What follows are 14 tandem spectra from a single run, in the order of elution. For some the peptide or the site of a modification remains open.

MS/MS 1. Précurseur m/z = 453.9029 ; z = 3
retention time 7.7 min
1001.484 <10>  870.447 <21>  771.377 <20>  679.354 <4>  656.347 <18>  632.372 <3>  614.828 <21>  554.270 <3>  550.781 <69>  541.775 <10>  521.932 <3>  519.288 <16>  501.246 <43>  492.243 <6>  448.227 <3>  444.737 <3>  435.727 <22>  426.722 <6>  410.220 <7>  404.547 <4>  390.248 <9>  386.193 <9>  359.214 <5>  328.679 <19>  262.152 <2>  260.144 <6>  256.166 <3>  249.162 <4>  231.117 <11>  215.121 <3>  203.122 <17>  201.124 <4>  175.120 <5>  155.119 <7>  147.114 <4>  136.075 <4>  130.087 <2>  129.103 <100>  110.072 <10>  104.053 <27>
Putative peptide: MKVMVDHEKSR, probability 0.99
Mass error: +5.1 ppm
From protein: Methyl-accepting chemotaxis protein (MCP) signalling domain-containing protein (SAMN02745219_00169, A0A1M6AJB6)
Fragment annotation: 175.120 [y1]; 262.152 [y2]; 390.248 [y3]; 519.288 [y4]; 656.347 [y5]; 328.679 [y5^2]; 771.377 [y6]; 386.193 [y6^2]; 870.447 [y7]; 435.727 [y7^2]; 1001.484 [y8]; 501.246 [y8^2]; 550.781 [y9^2]; 614.828 [y10^2]; 410.220 [y10^3]; 260.144 [b2]; 359.214 [b3]; 426.722 [y7-H2O^2]; 492.243 [y8-H2O^2]; 541.775 [y9-H2O^2]; 448.227 [p-NH3^3]; 203.122 [VM-CO internal]; 231.117 [VM internal]; 104.053 [immonium M]; 110.072 [immonium H]

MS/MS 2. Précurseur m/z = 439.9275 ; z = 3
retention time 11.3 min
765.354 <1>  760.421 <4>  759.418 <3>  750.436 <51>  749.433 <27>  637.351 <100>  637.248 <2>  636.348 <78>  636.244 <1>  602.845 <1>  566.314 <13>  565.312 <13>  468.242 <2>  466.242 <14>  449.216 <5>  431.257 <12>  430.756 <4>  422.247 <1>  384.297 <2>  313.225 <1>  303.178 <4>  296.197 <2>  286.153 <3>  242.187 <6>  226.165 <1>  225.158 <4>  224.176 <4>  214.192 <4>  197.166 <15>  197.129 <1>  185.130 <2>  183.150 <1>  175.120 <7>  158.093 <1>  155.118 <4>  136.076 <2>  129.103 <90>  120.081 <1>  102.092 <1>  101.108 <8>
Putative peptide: unidentified

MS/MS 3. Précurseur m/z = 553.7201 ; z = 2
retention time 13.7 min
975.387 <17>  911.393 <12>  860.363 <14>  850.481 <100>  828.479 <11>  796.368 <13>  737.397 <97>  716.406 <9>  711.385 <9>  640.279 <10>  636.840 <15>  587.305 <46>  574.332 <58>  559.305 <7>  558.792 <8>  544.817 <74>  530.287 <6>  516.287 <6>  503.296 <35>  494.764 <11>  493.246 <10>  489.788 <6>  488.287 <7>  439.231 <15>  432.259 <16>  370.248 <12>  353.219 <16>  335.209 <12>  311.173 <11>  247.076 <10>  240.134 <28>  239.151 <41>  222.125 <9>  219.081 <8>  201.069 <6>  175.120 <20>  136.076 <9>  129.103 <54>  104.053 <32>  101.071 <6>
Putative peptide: MDGYM[Oxidation]MQSK, probability 0.85; or MDGYMM[Oxidation]QSK, probability 0.05
Positional isomers that this scan does not fully resolve.
Mass error: +1.3 ppm
Fragment annotation (best match): 493.246 [y4]; 640.279 [y5]; 860.363 [y7]; 975.387 [y8]; 247.076 [b2]; 129.103 [y1-H2O]; 796.368 [y7-CH4SO]; 911.393 [y8-CH4SO]; 219.081 [a2]; 101.071 [immonium Q]; 104.053 [immonium M]; 136.076 [immonium Y]
Probable second peptide in the scan: QKLYAAGISR (2+, m/z 553.82): 175.120 [y1]; 370.248 [b3]; 432.259 [y4]; 503.296 [y5]; 574.332 [y6]; 737.397 [y7]; 850.481 [y8]

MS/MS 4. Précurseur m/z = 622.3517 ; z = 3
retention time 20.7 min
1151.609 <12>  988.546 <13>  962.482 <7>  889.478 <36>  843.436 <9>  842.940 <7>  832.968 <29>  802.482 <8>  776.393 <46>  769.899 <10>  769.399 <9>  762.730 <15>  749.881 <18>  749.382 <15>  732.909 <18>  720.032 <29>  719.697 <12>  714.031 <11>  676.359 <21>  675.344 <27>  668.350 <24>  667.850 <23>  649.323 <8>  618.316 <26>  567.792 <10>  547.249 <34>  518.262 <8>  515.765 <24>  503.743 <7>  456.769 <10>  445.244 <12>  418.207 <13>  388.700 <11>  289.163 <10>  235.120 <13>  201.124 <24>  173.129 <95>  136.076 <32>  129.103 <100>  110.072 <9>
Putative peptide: TVTVLYEEKGETLKVR, probability 0.90
Mass error: +1.4 ppm
From protein: CRISPR-associated protein Cas5h (SAMN02745219_03417, A0A1M6MEW8)
Fragment annotation: 802.482 [y7]; 732.909 [y12^2]; 832.968 [y14^2]; 201.124 [b2]; 667.850 [y11-NH3^2]; 173.129 [a2]; 136.076 [immonium Y]; 668.350 [y11-NH3^2 isotope]

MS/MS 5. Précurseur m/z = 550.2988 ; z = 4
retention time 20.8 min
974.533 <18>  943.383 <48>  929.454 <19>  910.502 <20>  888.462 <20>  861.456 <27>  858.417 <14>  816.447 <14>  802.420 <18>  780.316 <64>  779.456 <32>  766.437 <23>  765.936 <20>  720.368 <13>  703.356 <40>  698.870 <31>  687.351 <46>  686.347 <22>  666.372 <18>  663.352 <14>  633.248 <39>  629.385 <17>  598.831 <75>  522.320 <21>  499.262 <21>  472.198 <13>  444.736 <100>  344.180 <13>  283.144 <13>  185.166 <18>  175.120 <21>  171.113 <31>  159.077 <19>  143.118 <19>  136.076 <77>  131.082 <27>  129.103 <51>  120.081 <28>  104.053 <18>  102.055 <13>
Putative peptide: RVDQFGVAEPVIQQQGRDR, probability 0.90
Mass error: +14.0 ppm
From protein: Protein translocase subunit SecD (secD, A0A1M6H7R8)
Fragment annotation: 175.120 [y1]; 598.831 [y10^2]; 663.352 [y11^2]; 698.870 [y12^2]; 499.262 [b4]; 703.356 [b6]; 802.420 [b7]; 102.055 [immonium E]; 120.081 [immonium F]

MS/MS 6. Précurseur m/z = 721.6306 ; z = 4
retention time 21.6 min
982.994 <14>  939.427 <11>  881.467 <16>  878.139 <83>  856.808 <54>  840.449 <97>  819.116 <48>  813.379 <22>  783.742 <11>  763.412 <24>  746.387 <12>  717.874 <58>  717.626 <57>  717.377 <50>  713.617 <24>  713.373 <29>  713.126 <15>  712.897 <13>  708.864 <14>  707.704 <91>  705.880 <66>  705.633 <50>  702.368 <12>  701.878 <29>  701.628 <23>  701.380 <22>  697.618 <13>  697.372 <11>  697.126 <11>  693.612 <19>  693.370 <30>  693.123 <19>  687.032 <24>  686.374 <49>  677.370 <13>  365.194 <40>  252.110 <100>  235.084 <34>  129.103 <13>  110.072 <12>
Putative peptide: NHLGLIDERAGKGPIYM[Oxidation]RTEEAIQR, probability 0.60; or none of these, probability 0.40
Fragment annotation: 713.373 [y11^2]; 707.704 [y18^3]; 783.742 [y20^3]; 840.449 [y22^3]; 878.139 [y23^3]; 693.123 [y24^4]; 252.110 [b2]; 365.194 [b3]; 763.412 [b7]; 235.084 [b2-NH3]; 746.387 [b7-NH3]; 705.633 [p-CH4SO^4]; 717.377 [p-NH3^4]; 110.072 [immonium H]; 693.370 [y24^4 isotope]; 705.880 [p-CH4SO^4 isotope]; 717.626 [p-NH3^4 isotope]; 717.874 [p-NH3^4 2nd isotope]

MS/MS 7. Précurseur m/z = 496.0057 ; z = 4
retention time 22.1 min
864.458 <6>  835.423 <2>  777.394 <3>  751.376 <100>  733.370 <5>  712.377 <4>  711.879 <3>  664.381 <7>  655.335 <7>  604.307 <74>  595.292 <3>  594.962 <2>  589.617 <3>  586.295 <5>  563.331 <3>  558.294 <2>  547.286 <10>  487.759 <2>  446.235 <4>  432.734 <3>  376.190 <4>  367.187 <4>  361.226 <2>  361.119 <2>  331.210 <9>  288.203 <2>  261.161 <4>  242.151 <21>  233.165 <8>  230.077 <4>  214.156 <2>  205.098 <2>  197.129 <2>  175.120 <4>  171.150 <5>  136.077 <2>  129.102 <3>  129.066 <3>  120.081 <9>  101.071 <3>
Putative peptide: VVNDMLGHEQGDELLRR, probability 0.90
Mass error: +4.5 ppm
From protein: PAS domain S-box-containing protein/diguanylate cyclase (GGDEF) domain-containing protein (SAMN02745219_03390, A0A1M6MBR5)
Fragment annotation: 175.120 [y1]; 558.294 [y9^2]; 655.335 [y11^2]; 711.879 [y12^2]; 777.394 [y13^2]; 594.962 [y15^3]; 171.150 [a2]; 101.071 [immonium Q]; 595.292 [y15^3 isotope]; 712.377 [y12^2 isotope]

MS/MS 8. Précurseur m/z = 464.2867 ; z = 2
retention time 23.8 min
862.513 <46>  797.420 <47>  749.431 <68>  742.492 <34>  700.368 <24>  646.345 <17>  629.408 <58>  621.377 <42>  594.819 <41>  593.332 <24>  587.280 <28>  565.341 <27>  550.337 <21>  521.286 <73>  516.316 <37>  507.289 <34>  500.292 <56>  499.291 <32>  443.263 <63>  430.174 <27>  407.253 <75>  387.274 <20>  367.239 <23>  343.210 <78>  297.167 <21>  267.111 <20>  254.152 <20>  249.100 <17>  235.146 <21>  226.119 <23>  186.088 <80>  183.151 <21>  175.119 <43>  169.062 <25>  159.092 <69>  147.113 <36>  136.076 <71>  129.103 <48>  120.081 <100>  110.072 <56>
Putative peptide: ANLLQQIK, probability 0.80; or none of these, probability 0.20
Fragment annotation: 147.113 [y1]; 516.316 [y4]; 742.492 [y6]; 186.088 [b2]; 129.103 [y1-H2O]; 499.291 [y4-NH3]; 169.062 [b2-NH3]

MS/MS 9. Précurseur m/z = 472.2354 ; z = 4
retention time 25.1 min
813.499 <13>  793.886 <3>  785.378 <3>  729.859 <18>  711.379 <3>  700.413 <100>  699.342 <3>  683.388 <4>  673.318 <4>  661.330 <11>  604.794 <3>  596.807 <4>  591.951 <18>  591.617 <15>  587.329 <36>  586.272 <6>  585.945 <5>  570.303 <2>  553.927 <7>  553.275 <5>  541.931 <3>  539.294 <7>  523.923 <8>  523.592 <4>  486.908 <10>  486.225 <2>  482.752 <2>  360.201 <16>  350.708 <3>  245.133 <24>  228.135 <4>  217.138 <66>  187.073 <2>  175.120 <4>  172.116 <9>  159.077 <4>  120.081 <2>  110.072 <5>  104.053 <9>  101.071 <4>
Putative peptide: IDAQHEDAFRFMHRI, probability 0.99
Mass error: +3.8 ppm
From protein: UPF0237 protein SAMN02745219_00113 (SAMN02745219_00113, A0A1M6AEG9)
Fragment annotation: 539.294 [y8^2]; 596.807 [y9^2]; 661.330 [y10^2]; 729.859 [y11^2]; 486.908 [y11^3]; 793.886 [y12^2]; 553.275 [y13^3]; 591.617 [y14^3]; 785.378 [y12-NH3^2]; 101.071 [immonium Q]; 104.053 [immonium M]; 110.072 [immonium H]; 120.081 [immonium F]; 591.951 [y14^3 isotope]
Probable second peptide in the scan: MILNIGQR (2+, m/z 472.77): 175.120 [y1]; 245.133 [b2]; 360.201 [y3]; 587.329 [y5]; 700.413 [y6]; 813.499 [y7]

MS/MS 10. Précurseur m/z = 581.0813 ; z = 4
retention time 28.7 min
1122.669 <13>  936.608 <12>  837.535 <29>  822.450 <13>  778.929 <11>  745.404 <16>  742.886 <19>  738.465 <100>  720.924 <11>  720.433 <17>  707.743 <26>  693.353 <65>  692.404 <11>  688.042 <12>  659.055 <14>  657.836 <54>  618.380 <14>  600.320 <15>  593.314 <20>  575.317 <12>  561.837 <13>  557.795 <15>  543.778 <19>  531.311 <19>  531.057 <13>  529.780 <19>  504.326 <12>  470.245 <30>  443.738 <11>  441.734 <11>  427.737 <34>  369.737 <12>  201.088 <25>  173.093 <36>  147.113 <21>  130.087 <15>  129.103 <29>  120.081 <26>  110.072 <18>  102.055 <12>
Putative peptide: AEFLRQHGFIDAVVPRPQLK, probability 0.99
Mass error: +6.7 ppm
From protein: Acetyl-coenzyme A carboxylase carboxyl transferase subunit beta (accD, A0A1M6K740)
Fragment annotation: 147.113 [y1]; 738.465 [y6]; 369.737 [y6^2]; 837.535 [y7]; 936.608 [y8]; 504.326 [y9^2]; 1122.669 [y10]; 561.837 [y10^2]; 618.380 [y11^2]; 720.433 [y13^2]; 707.743 [y18^3]; 531.057 [y18^4]; 201.088 [b2]; 745.404 [b6]; 441.734 [b7^2]; 470.245 [b8^2]; 543.778 [b9^2]; 600.320 [b10^2]; 657.836 [b11^2]; 693.353 [b12^2]; 742.886 [b13^2]; 688.042 [b18^3]; 129.103 [y1-H2O]; 130.087 [y1-NH3]; 173.093 [a2]; 102.055 [immonium E]; 110.072 [immonium H]; 120.081 [immonium F]; 531.311 [y18^4 isotope]

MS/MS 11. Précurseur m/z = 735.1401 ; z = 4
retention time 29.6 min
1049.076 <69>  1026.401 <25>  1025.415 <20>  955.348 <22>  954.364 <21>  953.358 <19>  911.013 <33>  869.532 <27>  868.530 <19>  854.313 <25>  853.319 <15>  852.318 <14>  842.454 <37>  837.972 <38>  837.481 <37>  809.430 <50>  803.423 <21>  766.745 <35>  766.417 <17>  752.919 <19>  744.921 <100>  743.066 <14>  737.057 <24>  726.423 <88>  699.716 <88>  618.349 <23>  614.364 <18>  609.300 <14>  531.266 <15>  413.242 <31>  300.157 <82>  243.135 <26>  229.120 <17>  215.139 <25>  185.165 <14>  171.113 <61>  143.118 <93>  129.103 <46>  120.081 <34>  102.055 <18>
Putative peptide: no peptide assigned

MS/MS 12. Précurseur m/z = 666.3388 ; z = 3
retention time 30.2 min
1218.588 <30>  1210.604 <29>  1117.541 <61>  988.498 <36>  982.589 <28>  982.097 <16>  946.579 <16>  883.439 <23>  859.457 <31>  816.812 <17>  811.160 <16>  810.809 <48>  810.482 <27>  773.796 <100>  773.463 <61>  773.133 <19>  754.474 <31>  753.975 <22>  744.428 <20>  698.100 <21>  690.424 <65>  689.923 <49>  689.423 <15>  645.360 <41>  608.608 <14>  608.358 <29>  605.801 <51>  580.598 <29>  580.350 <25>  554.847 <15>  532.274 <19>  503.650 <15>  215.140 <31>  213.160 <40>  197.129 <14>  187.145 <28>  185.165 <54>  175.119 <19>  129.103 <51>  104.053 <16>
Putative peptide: AGMTLAIEPMVNAGTHEVR, probability 0.60; or none of these, probability 0.40
Fragment annotation: 175.119 [y1]; 883.439 [y8]; 1210.604 [y11]; 605.801 [y11^2]; 104.053 [immonium M]

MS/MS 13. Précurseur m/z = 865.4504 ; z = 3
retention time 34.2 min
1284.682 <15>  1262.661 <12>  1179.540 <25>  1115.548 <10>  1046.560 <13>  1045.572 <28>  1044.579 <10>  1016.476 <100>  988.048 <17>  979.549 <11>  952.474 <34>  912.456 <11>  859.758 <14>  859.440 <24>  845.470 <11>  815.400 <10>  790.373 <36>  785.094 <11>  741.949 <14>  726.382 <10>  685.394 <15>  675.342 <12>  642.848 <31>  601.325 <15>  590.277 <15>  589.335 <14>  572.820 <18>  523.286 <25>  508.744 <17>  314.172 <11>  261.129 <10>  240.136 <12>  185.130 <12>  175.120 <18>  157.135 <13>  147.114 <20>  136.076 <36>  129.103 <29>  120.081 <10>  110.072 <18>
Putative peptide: M[Oxidation]LLEKTIAEVGTLYPEPM[Oxidation]AEAQK, probability 0.90
Mass error: +10.6 ppm
From protein: Nicotinate-nucleotide--dimethylbenzimidazole phosphoribosyltransferase (cobT, A0A1M6EZJ1)
Fragment annotation: 147.114 [y1]; 790.373 [y7]; 1016.476 [y9]; 508.744 [y9^2]; 1179.540 [y10]; 590.277 [y10^2]; 1046.560 [y19^2]; 261.129 [b2]; 845.470 [b7]; 1045.572 [b9]; 523.286 [b9^2]; 572.820 [b10^2]; 601.325 [b11^2]; 129.103 [y1-H2O]; 726.382 [y7-CH4SO]; 952.474 [y9-CH4SO]; 1115.548 [y10-CH4SO]; 1284.682 [b12-H2O]; 642.848 [b12-H2O^2]; 859.440 [p-H2O^3]; 859.758 [p-NH3^3]; 157.135 [IA-CO internal]; 185.130 [IA internal]; 314.172 [IAE internal]; 136.076 [immonium Y]

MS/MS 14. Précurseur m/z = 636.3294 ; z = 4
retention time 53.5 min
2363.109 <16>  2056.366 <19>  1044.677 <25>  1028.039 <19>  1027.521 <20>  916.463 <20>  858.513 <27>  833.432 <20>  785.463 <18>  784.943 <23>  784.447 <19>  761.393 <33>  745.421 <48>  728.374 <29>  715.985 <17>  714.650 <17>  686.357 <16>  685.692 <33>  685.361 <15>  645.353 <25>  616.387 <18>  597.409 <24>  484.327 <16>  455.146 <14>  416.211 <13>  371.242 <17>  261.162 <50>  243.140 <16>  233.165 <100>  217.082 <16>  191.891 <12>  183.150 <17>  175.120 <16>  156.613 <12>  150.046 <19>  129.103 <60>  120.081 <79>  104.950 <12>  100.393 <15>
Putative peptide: no peptide assigned

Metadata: organism=Desulfofundulus sp. TPOSR. The sample: strain: TPOSR (DSM 110707); genome: GCF_011393055.1; material: cells; treatment: lactate (20 mM) as electron donor; time: mid-exponential phase. The protease used was trypsin. Instrument used: Orbitrap Exploris 480. Fragmentation used: HCD.